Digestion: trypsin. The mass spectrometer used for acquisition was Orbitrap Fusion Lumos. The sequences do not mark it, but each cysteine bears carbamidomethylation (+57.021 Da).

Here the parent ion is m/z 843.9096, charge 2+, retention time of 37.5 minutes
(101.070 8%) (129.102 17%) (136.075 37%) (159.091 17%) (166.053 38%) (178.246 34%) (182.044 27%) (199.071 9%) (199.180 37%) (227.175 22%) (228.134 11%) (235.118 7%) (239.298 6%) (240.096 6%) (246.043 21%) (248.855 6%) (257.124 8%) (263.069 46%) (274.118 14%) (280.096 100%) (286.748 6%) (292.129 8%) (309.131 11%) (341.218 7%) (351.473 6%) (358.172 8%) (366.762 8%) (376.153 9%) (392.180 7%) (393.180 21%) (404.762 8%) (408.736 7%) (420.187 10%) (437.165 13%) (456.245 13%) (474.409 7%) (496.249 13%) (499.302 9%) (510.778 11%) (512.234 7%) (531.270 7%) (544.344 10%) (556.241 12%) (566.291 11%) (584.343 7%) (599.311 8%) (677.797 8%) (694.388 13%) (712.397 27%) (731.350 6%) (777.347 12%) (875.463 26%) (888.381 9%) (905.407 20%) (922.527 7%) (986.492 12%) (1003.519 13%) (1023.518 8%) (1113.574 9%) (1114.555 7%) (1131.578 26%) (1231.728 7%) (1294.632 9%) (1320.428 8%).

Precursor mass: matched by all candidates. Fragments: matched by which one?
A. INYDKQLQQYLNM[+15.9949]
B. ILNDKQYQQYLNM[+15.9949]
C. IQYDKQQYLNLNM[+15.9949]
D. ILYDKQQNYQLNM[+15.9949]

B
b and y ions matched to peaks: 10 for A, 14 for B, 4 for C and 6 for D.

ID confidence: near certain
Peak annotations: Q immonium = 101.070 | Y immonium = 136.075 | y1 = 166.053 | a2 = 199.180 | b2 = 227.175 | int(LN) = 228.134 | int(QQ) = 257.124 | y2-NH3 = 263.069 | y2 = 280.096 | int(QY) = 292.129 | b3 = 341.218 | int(NDK) = 358.172 | y3-NH3 = 376.153 | y3 = 393.180 | int(QYQ) = 420.187 | b4 = 456.245 | y4 = 556.241 | b9 2+ = 566.291 | b5 = 584.343 | b6-H2O = 694.388 | b6 = 712.397 | b7 = 875.463 | b8-NH3 = 986.492 | b8 = 1003.519 | b9-H2O = 1113.574 | b9-NH3 = 1114.555 | b9 = 1131.578 | b10 = 1294.632